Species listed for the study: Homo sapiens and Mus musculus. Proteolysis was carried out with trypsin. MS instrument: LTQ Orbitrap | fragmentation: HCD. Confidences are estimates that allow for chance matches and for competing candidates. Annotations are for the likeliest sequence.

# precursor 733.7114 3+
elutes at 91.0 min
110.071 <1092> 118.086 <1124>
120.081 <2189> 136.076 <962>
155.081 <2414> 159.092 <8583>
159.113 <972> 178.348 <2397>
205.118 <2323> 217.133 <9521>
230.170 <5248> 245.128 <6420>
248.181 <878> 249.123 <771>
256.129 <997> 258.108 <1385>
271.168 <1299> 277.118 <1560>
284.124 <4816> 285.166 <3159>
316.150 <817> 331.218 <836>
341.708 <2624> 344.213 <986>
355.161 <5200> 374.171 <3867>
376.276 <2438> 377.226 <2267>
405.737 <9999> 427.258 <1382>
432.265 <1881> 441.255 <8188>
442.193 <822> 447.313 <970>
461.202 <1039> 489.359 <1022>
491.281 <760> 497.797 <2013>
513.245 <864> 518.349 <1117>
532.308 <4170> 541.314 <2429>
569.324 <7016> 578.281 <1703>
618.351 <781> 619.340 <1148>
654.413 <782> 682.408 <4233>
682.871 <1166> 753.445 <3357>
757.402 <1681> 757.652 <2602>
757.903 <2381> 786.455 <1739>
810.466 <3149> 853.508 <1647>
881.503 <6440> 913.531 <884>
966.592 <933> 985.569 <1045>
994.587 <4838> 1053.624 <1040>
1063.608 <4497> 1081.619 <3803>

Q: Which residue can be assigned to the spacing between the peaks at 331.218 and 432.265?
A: Delta = 101.047; match: threonine (T) (residue mass 101.048).

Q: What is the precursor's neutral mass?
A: 2198.112 Da, the result of (m/z minus 1.00728) times 3.

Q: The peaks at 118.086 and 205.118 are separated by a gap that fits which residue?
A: A gap of 87.032 fits serine (S), residue mass 87.032.

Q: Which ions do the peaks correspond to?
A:
110.071 → immonium H
118.086 → y1+
120.081 → immonium F
155.081 → internal PG
159.092 → immonium W
205.118 → y2+
217.133 → internal PF-CO
230.170 → cleaved tag
245.128 → internal PF
249.123 → internal FE-CO
258.108 → internal GEA
277.118 → internal FE
284.124 → internal PGE
285.166 → b3++
316.150 → y3-H2O+
331.218 → b1+
341.708 → b4++
355.161 → internal PGEA
374.171 → internal PFE
377.226 → b5++
405.737 → b6++
432.265 → b2+
441.255 → b7++
461.202 → internal PFES
497.797 → b8++
532.308 → b9-H2O++
541.314 → b9++
569.324 → b3+
578.281 → y5+
618.351 → b11++
654.413 → a4+
682.408 → b4+
682.871 → b12++
753.445 → b5+
810.466 → b6+
853.508 → a7+
881.503 → b7+
966.592 → a8+
994.587 → b8+
1053.624 → a9+
1063.608 → b9-H2O+
1081.619 → b9+

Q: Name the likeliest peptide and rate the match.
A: [+229.1629]-TTHLAGALSPGEAWPFESV - 0.99

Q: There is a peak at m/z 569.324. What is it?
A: The peak at m/z 569.324 is b3+: the first 3 residues (TTH), charge 1+.

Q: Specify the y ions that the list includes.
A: y1, y2 and y5.